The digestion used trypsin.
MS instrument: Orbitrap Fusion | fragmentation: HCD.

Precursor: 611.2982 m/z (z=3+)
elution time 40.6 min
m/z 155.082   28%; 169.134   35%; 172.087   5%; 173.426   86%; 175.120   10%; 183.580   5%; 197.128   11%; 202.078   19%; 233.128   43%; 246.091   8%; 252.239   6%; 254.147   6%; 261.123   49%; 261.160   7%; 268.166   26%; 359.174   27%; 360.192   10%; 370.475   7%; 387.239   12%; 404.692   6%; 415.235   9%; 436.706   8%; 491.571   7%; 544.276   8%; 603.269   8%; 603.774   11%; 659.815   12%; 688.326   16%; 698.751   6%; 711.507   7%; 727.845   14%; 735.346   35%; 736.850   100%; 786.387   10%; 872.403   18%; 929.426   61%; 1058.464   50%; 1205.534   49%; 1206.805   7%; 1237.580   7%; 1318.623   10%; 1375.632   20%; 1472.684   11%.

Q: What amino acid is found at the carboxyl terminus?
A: It is arginine (R).

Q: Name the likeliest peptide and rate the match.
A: YPVPGLFEGHSYYFR
Assignment confidence: very high
Alternatives: none

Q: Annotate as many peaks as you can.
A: internal-PG 155.082; internal-PV-28 169.134; y1 175.120; internal-PV 197.128; a2 233.128; internal-VPG 254.147; b2 261.123; internal-LF 261.160; internal-PGL 268.166; y5-18^2 359.174; b3 360.192; internal-PGLF 415.235; y6^2 436.706; y12^3 491.571; internal-PGLFE 544.276; y9^2 603.269; y10^2 659.815; y11^2 688.326; y12-18^2 727.845; y5 735.346; y12^2 736.850; y13^2 786.387; y6 872.403; y7 929.426; y8 1058.464; y9 1205.534; y10 1318.623; y11 1375.632; y12 1472.684